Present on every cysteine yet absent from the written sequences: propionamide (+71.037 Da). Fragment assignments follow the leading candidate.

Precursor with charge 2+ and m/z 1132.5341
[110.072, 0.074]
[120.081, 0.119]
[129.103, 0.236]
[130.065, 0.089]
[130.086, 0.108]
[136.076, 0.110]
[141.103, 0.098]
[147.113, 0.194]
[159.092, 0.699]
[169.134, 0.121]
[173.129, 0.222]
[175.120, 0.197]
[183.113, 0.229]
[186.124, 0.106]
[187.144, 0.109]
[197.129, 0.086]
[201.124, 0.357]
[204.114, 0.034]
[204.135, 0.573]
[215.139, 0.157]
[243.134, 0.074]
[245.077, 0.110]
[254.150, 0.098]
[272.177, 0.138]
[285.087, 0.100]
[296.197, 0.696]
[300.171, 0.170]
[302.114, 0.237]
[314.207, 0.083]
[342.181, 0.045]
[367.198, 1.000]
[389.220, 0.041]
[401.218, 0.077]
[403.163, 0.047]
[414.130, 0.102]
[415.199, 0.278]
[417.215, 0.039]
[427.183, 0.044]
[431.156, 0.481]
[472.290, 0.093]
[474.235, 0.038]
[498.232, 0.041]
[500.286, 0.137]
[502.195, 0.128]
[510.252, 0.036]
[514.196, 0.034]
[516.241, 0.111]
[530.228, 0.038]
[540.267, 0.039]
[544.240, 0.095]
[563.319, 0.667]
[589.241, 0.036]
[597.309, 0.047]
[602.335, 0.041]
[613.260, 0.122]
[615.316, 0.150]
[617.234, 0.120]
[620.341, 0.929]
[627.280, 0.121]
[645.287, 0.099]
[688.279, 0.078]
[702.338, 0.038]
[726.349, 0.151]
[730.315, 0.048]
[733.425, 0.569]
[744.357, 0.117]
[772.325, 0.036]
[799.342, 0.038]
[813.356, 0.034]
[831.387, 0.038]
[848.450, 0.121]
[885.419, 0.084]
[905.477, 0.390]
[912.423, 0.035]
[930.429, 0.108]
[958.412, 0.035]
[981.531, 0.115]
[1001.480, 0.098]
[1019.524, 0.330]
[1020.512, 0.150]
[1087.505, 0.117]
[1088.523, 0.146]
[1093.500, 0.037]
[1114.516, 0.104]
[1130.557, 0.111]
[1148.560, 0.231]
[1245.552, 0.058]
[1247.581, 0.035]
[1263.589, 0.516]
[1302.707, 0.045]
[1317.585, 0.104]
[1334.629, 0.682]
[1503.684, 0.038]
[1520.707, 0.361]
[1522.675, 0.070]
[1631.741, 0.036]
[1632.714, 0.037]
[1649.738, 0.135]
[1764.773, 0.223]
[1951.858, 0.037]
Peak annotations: y1 147.113, y2 204.135, y3 367.198, y5 563.319, y6 620.341, y7 733.425, y8 848.450, y9 905.477, y10 1019.524, y11 1148.560, y12 1263.589, y13 1334.629, y14 1520.707, y15 1649.738, y16 1764.773, b2 201.124, b3 314.207, b4 500.286, b5 615.316, b6 744.357, b7 930.429, b8 1001.480, b10 1245.552, y1-H2O 129.103, y1-NH3 130.086, y2-H2O 186.124, y11-H2O 1130.557, y13-NH3 1317.585, y14-NH3 1503.684, y15-H2O 1631.741, y15-NH3 1632.714, b2-H2O 183.113, b3-H2O 296.197, b5-H2O 597.309, b6-H2O 726.349, b7-H2O 912.423, a2 173.129, a4 472.290, internal-PV-CO 169.134, internal-TI-CO 187.144, internal-PV 197.129, internal-TI 215.139, internal-DE 245.077, internal-GPV 254.150, internal-IW-CO 272.177, internal-IW 300.171, internal-WD 302.114, internal-TIW 401.218, internal-IWD 415.199, internal-GPVY 417.215, internal-WDE 431.156, internal-DEWA 502.195, internal-IWDE 544.240, internal-WDEW 617.234, immonium Y 136.076, immonium W 159.092
Peptide: VTIWDEWADENGDLGPVYGK (0.99)
Mods: none | Monoisotopic mass: 2263.0433 Da | Share of listed intensity explained: 81% | Measured neutral mass: 2263.054 Da

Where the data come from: Enzymatic digestion was performed using trypsin. Instrument of acquisition: Q Exactive.